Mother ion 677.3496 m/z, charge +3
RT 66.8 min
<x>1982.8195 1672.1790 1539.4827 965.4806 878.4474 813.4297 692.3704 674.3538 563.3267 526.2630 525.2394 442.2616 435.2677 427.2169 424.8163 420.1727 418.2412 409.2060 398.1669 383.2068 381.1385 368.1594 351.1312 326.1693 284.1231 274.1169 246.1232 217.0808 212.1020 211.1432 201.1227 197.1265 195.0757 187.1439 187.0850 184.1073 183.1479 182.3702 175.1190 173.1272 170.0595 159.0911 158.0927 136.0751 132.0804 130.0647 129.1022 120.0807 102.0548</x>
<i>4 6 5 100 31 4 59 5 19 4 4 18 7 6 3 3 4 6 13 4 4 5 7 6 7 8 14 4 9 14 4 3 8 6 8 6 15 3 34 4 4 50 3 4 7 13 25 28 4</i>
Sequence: NPDAKPIDTISWEQFIR (confidence 0.99)
Modifications: none
Calculated mass: 2029.0269 Da
Precursor mass error: +0.0 ppm
Share of listed intensity explained: 77%
Bond coverage: 9 of 16
Protein match: Uridylate kinase (HMPREF9195_01489, A0AA87NPX6)
Location: 157-173
Neutral mass: 2029.027 Da
Stretches of unproven order: N1-P2, D3-A4, P6-I10, F15-I16
Explained peaks: y1 at 175.1190 | y3 at 435.2677 | y4 at 563.3267 | y5 at 692.3704 | y6 at 878.4474 | y7 at 965.4806 | b2 at 212.1020 | b4 at 398.1669 | b5 at 526.2630 | y1-NH3 at 158.0927 | y3-NH3 at 418.2412 | y5-H2O at 674.3538 | b2-NH3 at 195.0757 | b4-NH3 at 381.1385 | a2 at 184.1073 | int(IS-CO) at 173.1272 | int(PI-CO) at 183.1479 | int(IS) at 201.1227 | int(PI) at 211.1432 | int(DT) at 217.0808 | int(SW-CO) at 246.1232 | int(SW) at 274.1169 | int(PDA) at 284.1231 | int(PID) at 326.1693 | int(PIDT) at 427.2169 | imm E at 102.0548 | imm F at 120.0807 | imm W at 159.0911

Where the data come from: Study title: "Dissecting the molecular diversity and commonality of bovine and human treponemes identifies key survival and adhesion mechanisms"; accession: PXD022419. The sample: material: cell pellet. Protease for the digest: trypsin. The spectra were recorded on Q Exactive.